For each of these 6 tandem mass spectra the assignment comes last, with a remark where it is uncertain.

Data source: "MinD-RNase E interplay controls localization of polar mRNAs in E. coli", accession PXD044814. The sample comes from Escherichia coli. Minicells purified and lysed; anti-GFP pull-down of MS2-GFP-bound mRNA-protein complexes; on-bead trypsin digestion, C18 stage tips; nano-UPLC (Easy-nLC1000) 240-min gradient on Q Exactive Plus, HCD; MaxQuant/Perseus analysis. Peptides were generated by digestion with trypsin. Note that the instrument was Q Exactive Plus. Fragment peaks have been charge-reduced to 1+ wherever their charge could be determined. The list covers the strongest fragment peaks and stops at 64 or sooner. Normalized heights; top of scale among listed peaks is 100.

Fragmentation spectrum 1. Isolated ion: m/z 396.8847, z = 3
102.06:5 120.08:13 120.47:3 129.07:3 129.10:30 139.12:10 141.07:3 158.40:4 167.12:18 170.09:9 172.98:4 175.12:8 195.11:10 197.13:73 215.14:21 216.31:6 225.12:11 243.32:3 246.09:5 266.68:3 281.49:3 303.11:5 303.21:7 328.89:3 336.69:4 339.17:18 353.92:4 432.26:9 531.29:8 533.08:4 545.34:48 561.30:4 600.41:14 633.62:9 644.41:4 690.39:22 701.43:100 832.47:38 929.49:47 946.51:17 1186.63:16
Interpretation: ELNMGVLEKR
Conf.: 0.99
Backbone bonds with an ion: 8 of 9
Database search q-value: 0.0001
What each peak is: 175.12 y1, 303.21 y2, 432.26 y3, 545.34 y4, 644.41 y5, 701.43 y6, 832.47 y7, 946.51 y8, 929.49 y8-NH3, 225.12 b2-H2O, 339.17 b3-H2O, 102.06 a1, 215.14 a2, 246.09 internal-NM, 303.11 internal-NMG

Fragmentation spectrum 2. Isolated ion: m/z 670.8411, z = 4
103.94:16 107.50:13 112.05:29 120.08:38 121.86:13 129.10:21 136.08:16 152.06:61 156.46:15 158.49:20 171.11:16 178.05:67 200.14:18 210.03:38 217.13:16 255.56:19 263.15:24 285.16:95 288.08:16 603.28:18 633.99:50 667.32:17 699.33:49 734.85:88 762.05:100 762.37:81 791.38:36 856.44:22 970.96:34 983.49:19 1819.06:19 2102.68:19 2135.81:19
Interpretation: VANLPFVGSDVLASAAC(+57.02)M(+15.99)DKDVTKR
Conf.: 0.60
What each peak is: 699.33 y12²⁺, 734.85 y13²⁺, 791.38 y14²⁺, 171.11 b2, 285.16 b3, 983.49 b10-NH3, 603.28 internal-PFVGSD, 120.08 immonium F

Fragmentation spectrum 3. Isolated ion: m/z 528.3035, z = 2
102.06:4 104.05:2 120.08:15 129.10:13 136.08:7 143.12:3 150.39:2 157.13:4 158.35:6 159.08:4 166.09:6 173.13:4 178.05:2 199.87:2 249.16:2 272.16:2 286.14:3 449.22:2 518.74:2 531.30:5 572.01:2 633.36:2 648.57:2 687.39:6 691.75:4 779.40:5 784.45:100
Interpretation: TGLPGVAWVR
Conf.: 0.90
Backbone bonds with an ion: 4 of 9
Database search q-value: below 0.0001
What each peak is: 531.30 y4, 687.39 y6, 784.45 y7, 159.08 b2, 272.16 b3

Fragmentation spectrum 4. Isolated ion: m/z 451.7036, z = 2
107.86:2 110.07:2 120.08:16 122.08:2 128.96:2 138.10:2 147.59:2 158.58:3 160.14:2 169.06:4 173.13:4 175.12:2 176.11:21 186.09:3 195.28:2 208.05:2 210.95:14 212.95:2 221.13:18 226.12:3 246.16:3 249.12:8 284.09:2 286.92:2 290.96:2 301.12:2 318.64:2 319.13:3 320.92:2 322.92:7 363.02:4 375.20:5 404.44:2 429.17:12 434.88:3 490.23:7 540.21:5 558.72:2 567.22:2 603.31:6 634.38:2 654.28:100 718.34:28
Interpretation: FTPQGESH
Conf.: 0.50
What each peak is: 429.17 y4, 654.28 y6, 249.12 b2, 540.21 y5-NH3, 318.64 y6-H2O²⁺, 319.13 y6-NH3²⁺, 221.13 a2, 186.09 internal-QG, 226.12 internal-PQ, 110.07 immonium H, 120.08 immonium F

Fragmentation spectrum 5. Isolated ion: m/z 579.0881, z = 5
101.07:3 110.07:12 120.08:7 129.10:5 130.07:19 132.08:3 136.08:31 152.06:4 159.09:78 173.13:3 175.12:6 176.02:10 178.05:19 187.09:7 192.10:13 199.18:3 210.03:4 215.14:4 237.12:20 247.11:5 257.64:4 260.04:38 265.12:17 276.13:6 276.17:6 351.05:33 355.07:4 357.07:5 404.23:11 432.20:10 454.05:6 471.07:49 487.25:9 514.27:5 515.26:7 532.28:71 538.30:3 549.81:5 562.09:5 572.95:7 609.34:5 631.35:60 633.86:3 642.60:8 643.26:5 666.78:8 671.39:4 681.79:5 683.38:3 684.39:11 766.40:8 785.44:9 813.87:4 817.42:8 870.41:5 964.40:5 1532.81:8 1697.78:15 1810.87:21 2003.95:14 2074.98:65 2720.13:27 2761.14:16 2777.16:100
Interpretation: YTITFSRDEDKLHAPDNAWVQQTR
Conf.: 0.90
Backbone bonds with an ion: 8 of 23
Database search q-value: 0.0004
What each peak is: 175.12 y1, 276.17 y2, 404.23 y3, 532.28 y4, 631.35 y5, 817.42 y6, 265.12 b2, 2003.95 b17, 2074.98 b18, 514.27 y4-H2O, 515.26 y4-NH3, 257.64 y4-H2O²⁺, 247.11 b2-H2O, 237.12 a2, 215.14 internal-TI, 101.07 immonium Q, 110.07 immonium H, 120.08 immonium F, 136.08 immonium Y, 159.09 immonium W

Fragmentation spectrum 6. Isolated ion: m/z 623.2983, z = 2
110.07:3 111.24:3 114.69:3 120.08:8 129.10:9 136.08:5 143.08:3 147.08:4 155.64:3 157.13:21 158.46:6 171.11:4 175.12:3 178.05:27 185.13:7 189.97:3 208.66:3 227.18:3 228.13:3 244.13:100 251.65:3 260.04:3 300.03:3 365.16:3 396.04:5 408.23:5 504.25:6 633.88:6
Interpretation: LNGGDWVPYPQ
Conf.: 0.90
Backbone bonds with an ion: 4 of 10
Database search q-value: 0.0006
What each peak is: 147.08 y1, 244.13 y2, 504.25 y4, 228.13 b2, 136.08 immonium Y